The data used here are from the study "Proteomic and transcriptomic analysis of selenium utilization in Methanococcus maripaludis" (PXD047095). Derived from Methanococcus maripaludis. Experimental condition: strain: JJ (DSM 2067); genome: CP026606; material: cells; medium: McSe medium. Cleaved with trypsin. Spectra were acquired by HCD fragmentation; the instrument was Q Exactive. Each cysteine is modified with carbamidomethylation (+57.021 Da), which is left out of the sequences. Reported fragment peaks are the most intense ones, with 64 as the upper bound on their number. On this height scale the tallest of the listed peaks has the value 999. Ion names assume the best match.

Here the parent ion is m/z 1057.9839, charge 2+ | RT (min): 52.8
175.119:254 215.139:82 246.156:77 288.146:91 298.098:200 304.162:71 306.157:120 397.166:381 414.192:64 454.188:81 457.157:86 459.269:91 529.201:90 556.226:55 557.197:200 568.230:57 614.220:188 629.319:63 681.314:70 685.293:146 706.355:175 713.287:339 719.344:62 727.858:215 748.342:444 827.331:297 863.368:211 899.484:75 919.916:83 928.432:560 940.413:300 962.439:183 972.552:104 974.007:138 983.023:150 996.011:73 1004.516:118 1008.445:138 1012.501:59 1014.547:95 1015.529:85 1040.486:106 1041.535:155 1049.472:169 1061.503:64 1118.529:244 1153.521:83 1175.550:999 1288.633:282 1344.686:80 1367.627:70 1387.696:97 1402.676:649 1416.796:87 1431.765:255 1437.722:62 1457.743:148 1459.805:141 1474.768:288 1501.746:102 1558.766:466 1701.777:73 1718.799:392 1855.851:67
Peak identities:
175.119,y(1)
246.156,y(2)
298.098,int. CH
397.166,b(3)
454.188,int. HCGV
459.269,y(4)
529.201,a(4)
557.197,b(4)
614.220,b(5)
685.293,a(6)
713.287,b(6)
748.342,y(6)
827.331,b(7)
863.368,y(7)
919.916,y(17)-NH3^2
928.432,y(17)^2
940.413,b(8)
962.439,y(8)
1008.445,y(18)^2
1049.472,prec-NH3^2
1061.503,y(9)
1118.529,y(10)
1153.521,b(11)
1175.550,y(11)
1288.633,y(12)
1367.627,b(13)
1402.676,y(13)
1501.746,y(14)
1558.766,y(15)
1701.777,y(16)-NH3
1718.799,y(16)
1855.851,y(17)
Candidate sequences:
#1 VCHCGVNIGGVVDCENVAR | secure
Chemical formula: C84H139N29O29S3; Calculated mass: 2113.9456 Da; Error: +3.6 ppm; Cleavages seen: 16 of 18; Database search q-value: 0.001; Neutral mass: 2113.953 Da; Specificity: one end was not made by the enzyme